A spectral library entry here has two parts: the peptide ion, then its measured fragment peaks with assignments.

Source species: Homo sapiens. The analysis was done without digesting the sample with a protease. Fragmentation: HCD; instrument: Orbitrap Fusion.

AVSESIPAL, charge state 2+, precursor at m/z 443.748
84.044 49 imm E-H2O
84.081 42
86.096 855 imm L/I
86.099 18
87.055 20
101.071 28
102.055 19 imm E
118.086 35
120.081 52
126.055 16
129.102 33
132.102 618 y1
136.075 56
141.102 236 internal-PA-CO
143.118 679 a2
155.118 32
157.133 47
169.097 413 internal-PA
169.134 18
171.076 17
171.113 348 b2
173.128 86 internal-SI-CO
173.484 53
183.113 23 internal-SI-H2O
185.128 37 y2-H2O
187.108 55 internal-VS
187.144 63
189.087 65 internal-SE-CO
195.113 22
197.128 17
199.071 61 internal-SE-H2O
201.124 44 internal-SI
203.139 184 y2
211.180 31
215.139 31
217.082 192 internal-SE
233.165 23
237.123 26
239.175 20
240.134 67 b3-H2O
254.150 59
258.145 58 b3
268.093 37
272.161 32
282.181 27 y3-H2O
286.103 336 internal-SES-H2O
298.140 19
300.192 999 y3
304.114 147 internal-SES
309.156 19
312.155 21
319.111 20
339.203 18
342.682 63
353.219 77
357.141 30
367.160 16
369.177 43 b4-H2O
371.193 33
371.230 17
378.201 33
385.172 22
387.188 31 b4
391.235 23
399.188 90
413.276 27 y4
417.198 35 internal-SESI
422.240 54
438.199 29
440.250 18
452.215 22
456.209 65 b5-H2O
470.225 54
474.220 57 b5
488.235 35
488.287 41
496.242 18
498.257 18
521.310 20
533.270 16
541.299 44
551.283 116
555.278 17
559.310 46 a6
567.278 19
569.294 205 b6-H2O
585.290 20
587.304 210 b6
602.363 18
626.313 61
642.308 21
646.353 32
666.347 30 b7-H2O
684.353 28 b7
684.409 42
716.383 85 y7
737.383 92 b8-H2O
755.392 104 b8
755.447 24
786.400 28
Match probability: 99%

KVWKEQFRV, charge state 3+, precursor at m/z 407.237
86.096 25
99.092 22
101.107 16 a1
102.055 40 imm E
110.071 34
112.087 28 imm R-NH3
115.087 31
120.081 106 imm F
127.087 218
129.066 28
129.102 613
130.065 75
132.081 97
136.076 42
144.081 16
158.060 51
158.092 24
159.092 420 imm W
170.060 166
173.486 13
175.119 59
183.149 131
184.108 13
187.087 69
195.113 20
210.160 20 b2-H2O
211.144 44 b2-NH3
213.139 21
215.139 13
225.139 28
228.171 17 b2
231.113 50
240.098 38 internal-EQ-H2O
240.134 30
241.082 13
248.140 17
257.161 71 y2-NH3
258.109 31 internal-EQ
258.160 111 internal-VW-CO
259.108 23
262.155 14
270.160 84
274.188 52 y2
286.155 64 internal-VW
287.151 53
298.155 148
305.161 27
315.182 52 internal-WK
322.188 93
342.145 17
345.683 15
354.196 26
368.539 88
374.214 118
395.217 28 y6-NH3++
395.888 25
397.225 15 b3-NH3
401.232 20 precursor-H2O+++
401.562 999 precursor-NH3+++
403.730 84 y6++
414.251 19 b3
415.208 25
421.256 139 y3
424.725 40
432.236 20 internal-QFR
433.220 52
444.224 23 internal-WKE
447.235 47
450.246 96
472.751 22
474.259 91
487.764 22 y7-H2O++
488.258 31 y7-NH3++
496.770 363 y7++
514.277 19
525.282 14
531.306 15 y4-H2O
532.289 54 y4-NH3
543.293 21 internal-VWKE
544.255 16
546.304 357 y8++
549.315 239 y4
551.296 23
560.816 16
561.278 53 internal-EQFR
562.271 16
579.289 202
643.320 18
660.347 59 y5-H2O
661.339 32
678.357 543 y5
688.342 21
689.369 15
690.359 24
707.383 148
789.426 53 y6-NH3
806.451 437 y6
818.451 40
893.462 26
992.531 62 y7
Match probability: 99%

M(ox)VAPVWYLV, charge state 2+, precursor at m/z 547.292
86.096 999 imm L/I
95.934 20
118.086 94 y1
119.049 21
120.081 39
130.065 85
132.102 186
136.076 583 imm Y
143.118 115
155.118 23
157.097 20
159.092 196 imm W
169.097 20
169.134 62
171.113 20
173.128 199
173.481 19
183.113 20 b2-CH4SO
185.165 25
187.087 39
187.144 50
189.123 304
197.129 76
200.139 19
201.123 220
213.087 30
215.139 35
219.116 59 a2
226.119 18
231.170 251 y2
247.111 100 b2
249.160 57
254.150 58 b3-CH4SO
260.107 24
268.166 25 internal-VAP
269.186 21
277.155 43
284.124 69
288.192 68
310.140 105
314.208 131
318.148 199 b3
322.155 31
350.150 21
351.203 26 b4-CH4SO
353.182 43
362.208 30
369.213 23
381.177 132
383.208 87 internal-PVW
394.234 35 y3
397.208 33
418.213 49
432.210 297
453.769 63
454.245 18 internal-APVW
459.205 19
466.266 98
482.278 36
486.276 18 a5
488.752 288
494.261 149
514.270 116 b5
518.278 26
530.244 19
538.289 18 precursor-H2O++
563.284 22
565.335 52
581.294 18
593.330 116
607.345 24
629.311 25
636.351 33 b6-CH4SO
650.351 38
666.382 28
672.354 35 a6
676.366 23
684.392 30
693.307 22
694.377 90
700.349 314 b6
706.413 36
734.354 25
763.434 36
764.345 20
779.466 24
781.445 425
789.451 20
792.375 23
793.445 21
799.414 55 b7-CH4SO
807.460 199
835.417 33 a7
861.470 18
863.411 644 b7
888.518 22
894.529 21
906.529 256
963.548 69
976.495 94 b8
Match probability: 99%

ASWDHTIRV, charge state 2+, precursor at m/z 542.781
83.060 82
84.044 93
84.081 493
86.096 707 imm L/I
101.071 62
102.055 53
110.071 694 imm H
112.087 49 imm R-NH3
113.071 99
115.050 67
115.086 61
118.086 70 y1
120.081 186
129.102 445
130.065 168
131.081 143 a2
132.081 114
132.102 53
136.076 104
143.118 60
159.076 120 b2
159.092 999 imm W
169.133 58
170.060 60
173.128 55
173.483 147
175.119 95
183.149 57
185.165 51
187.087 69
187.144 88 internal-TI-CO
197.129 42 internal-TI-H2O
199.181 84
215.139 45 internal-TI
225.098 73 internal-DH-CO
233.131 68
239.114 107 internal-HT
246.124 179 internal-SW-CO
253.093 162 internal-DH
256.108 42 internal-SW-H2O
257.161 106 y2-NH3
263.658 43
274.119 70 internal-SW
274.187 134 y2
285.087 104
288.203 77
302.113 89 internal-WD
304.188 55 y5-H2O++
313.192 198 y5++
315.166 39
327.145 66 b3-H2O
336.130 54 internal-DHT-H2O
338.169 83
354.141 64 internal-DHT
361.701 73 y6-H2O++
370.244 40 y3-NH3
370.706 85 y6++
387.271 104 y3
389.251 163
396.694 52
405.699 74
414.213 71
454.741 46 y7-H2O++
455.233 115 y7-NH3++
457.727 115
463.220 118
463.746 216 y7++
484.240 181 b8++
488.319 384 y4
493.245 296
498.253 76 y8-H2O++
506.745 38
507.262 282 y8++
508.299 74 internal-HTIR
512.756 38
520.263 43
526.309 249
533.271 49
533.775 439 precursor-H2O++
540.602 38
562.097 39
569.246 73 a5
590.340 44
597.241 67 b5
604.500 41
607.367 66 y5-H2O
608.354 40 y5-NH3
623.326 42
625.377 632 y5
641.335 241
698.286 45 b6
703.275 45
722.394 58 y6-H2O
740.403 612 y6
765.445 43
799.414 38
827.415 58
857.367 73
926.482 182 y7
1013.516 46 y8
Match probability: 99%